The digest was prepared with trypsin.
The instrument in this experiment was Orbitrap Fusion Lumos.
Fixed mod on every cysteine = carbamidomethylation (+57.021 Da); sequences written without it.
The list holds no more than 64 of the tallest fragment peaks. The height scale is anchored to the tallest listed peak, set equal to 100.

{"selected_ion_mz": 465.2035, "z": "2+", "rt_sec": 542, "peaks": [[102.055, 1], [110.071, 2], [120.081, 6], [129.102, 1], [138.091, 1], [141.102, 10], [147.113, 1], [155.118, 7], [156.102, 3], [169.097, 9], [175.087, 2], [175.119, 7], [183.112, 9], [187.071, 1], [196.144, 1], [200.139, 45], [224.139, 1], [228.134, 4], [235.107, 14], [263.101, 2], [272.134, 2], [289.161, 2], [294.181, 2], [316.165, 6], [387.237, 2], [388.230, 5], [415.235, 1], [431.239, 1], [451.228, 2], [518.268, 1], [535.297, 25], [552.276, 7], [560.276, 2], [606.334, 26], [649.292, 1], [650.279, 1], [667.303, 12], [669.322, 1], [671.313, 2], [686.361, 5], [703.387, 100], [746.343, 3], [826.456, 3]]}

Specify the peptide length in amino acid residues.
Residue count: 7.

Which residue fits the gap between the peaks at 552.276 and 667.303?
The distance between the peaks is 115.027, which fits the residue mass of aspartate (D), 115.027.

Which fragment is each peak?
y1+ +R at 175.12 | y3+ +FE at 451.23 | y4+ +T at 552.28 | y5+ +D at 667.30 | b2+ +DF at 263.10 | y5-H2O+ at 649.29 | y5-NH3+ at 650.28 | a2+ at 235.11 | Imm-E at 102.06 | Imm-F at 120.08

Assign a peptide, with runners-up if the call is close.
DFDTFER, probability 0.95
Probable co-eluting peptide: NLPAFVNR (2+, m/z 465.76): b2+ at 228.13 | y2+ at 289.16 | y3+ at 388.23 | y4+ at 535.30 | y5+ at 606.33 | y6+ at 703.39